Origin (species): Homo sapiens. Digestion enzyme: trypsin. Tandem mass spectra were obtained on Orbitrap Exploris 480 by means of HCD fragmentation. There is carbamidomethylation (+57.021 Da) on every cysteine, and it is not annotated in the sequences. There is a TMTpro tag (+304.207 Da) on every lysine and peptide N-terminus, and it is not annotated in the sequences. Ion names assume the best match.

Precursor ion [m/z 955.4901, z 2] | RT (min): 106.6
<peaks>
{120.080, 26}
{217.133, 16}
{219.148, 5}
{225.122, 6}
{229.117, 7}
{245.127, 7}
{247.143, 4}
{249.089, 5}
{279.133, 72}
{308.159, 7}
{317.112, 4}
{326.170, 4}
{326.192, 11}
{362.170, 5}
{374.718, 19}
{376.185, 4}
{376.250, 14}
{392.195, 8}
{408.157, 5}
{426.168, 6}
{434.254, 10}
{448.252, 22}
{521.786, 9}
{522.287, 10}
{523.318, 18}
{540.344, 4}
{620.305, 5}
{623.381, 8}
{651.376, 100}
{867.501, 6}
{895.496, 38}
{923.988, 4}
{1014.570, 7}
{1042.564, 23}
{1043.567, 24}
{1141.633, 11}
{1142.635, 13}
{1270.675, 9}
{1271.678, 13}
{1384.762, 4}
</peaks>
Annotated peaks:
  279.133 y2
  426.168 y3
  376.250 b1
  523.318 b2
  651.376 b3
  895.496 b5
  1042.564 b6
  1141.633 b7
  1270.675 b8
  362.170 y3-CH4SO
  408.157 y3-H2O
  623.381 a3
  867.501 a5
  1014.570 a6
  217.133 int(PF-CO)
  219.148 int(FV-CO)
  229.117 int(VE)
  245.127 int(PF)
  247.143 int(FV)
  249.089 int(TM(ox))
  376.185 int(FVE)
  392.195 int(PFF)
  620.305 int(PFFVE)
  120.080 F immonium
  1043.567 b6 13C
  1142.635 b7 13C
  1271.678 b8 13C
Sequence: AFQPFFVELTM(ox)PY
Conf.: 0.99
Molecular formula: C87[13C]7H133N15[15N]2O23S; Theoretical neutral mass: 1908.9656 Da; Mass error: -0.0 ppm; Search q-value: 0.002; Order taken from the database: P4-F5, L9-T10, P12-Y13